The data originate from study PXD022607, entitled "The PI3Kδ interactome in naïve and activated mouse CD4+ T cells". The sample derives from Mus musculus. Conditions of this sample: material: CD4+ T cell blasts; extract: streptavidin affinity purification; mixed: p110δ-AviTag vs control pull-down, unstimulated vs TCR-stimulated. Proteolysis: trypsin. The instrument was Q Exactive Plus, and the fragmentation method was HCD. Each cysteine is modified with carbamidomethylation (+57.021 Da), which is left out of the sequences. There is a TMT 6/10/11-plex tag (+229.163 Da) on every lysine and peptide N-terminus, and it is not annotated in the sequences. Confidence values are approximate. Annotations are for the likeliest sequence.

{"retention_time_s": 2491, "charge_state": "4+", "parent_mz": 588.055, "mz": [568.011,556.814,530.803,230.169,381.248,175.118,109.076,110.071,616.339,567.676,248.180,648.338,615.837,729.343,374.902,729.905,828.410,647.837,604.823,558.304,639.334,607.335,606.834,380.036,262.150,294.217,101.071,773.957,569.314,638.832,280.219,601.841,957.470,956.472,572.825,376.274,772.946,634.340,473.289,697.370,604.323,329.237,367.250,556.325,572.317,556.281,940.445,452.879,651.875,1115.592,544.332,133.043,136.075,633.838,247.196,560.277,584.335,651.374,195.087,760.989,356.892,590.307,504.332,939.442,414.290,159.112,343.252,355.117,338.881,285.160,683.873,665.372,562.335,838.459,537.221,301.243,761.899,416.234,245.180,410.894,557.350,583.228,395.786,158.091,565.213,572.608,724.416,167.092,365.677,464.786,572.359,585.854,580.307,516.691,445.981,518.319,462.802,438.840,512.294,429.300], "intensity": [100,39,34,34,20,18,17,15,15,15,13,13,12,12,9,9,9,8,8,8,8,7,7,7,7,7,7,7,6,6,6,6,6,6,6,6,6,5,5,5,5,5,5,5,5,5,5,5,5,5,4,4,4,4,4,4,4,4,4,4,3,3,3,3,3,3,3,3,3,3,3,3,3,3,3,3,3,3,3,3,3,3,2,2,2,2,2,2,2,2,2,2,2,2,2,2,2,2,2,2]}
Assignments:
ion	m/z
y1+ +R	175.118
y2+ +S	262.150
y4+ +HI	512.294
y5+ +G	569.314
y5++	285.160
y6+ +C	729.343
y7+ +V	828.410
y8+ +Q	956.472
b3++ +SSK	381.248
b5++ +PS	473.289
b6++ +D	530.803
b7++ +M[+15.9949]	604.323
b8++ +S	647.837
b9++ +V	697.370
y1-NH3+	158.091
y8-NH3+	939.442
b8-H2O++	638.832
internal CGH	355.117
immonium Q	101.071
immonium H	110.071
immonium C(cam)	133.043
cleaved tag	230.169
b8-H2O++ iso1	639.334
y8+ iso1	957.470
Plausible peptides:
1. SSKPSDM[+15.9949]SVQVCGHISR, 0.99
Molecular formula: C91[13C]8H167N27[15N]2O32S2
Calculated monoisotopic mass: 2348.1982 Da
Explained intensity: 32%
From protein: DnaJ heat shock protein family (Hsp40) member C13 (Dnajc13, D4AFX7)
Location: 1468-1484
Taxon: Mus musculus